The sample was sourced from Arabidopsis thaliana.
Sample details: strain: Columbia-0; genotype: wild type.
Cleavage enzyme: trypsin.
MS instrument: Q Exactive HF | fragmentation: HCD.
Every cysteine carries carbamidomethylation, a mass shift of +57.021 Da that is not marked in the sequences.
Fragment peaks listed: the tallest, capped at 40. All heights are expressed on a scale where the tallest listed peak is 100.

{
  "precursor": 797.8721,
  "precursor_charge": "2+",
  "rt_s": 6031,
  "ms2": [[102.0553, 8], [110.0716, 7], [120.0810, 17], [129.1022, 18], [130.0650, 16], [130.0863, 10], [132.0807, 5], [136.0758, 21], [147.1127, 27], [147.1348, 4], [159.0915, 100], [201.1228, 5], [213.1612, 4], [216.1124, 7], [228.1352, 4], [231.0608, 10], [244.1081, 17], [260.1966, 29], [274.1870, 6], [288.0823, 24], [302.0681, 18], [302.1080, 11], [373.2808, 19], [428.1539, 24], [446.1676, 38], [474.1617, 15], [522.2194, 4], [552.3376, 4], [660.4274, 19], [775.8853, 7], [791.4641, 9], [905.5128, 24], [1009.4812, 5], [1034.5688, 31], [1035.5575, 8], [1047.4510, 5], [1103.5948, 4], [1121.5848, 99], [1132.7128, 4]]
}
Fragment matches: y1 +K at 147.11; y2 +L at 260.20; y3 +L at 373.28; y6 +SSL at 660.43; y7 +M at 791.46; y8 +N at 905.51; y10 +SE at 1121.58; b2 +DD at 231.06; b3 +G at 288.08; b4 +W at 474.16; y1-H2O at 129.10; y1-NH3 at 130.09; a4 at 446.17; SL internal at 201.12; GW-CO internal at 216.11; GW internal at 244.11; immonium E at 102.06; immonium W at 159.09
Interpretation: DDGWSENMSSLLLK 99%
Mods: none
Chemical formula: C68H107N17O25S
Calculated monoisotopic mass: 1593.7345 Da
Intensity explained: 70%
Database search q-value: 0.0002
Residues the ladder does not order: S5-E6, S9-L11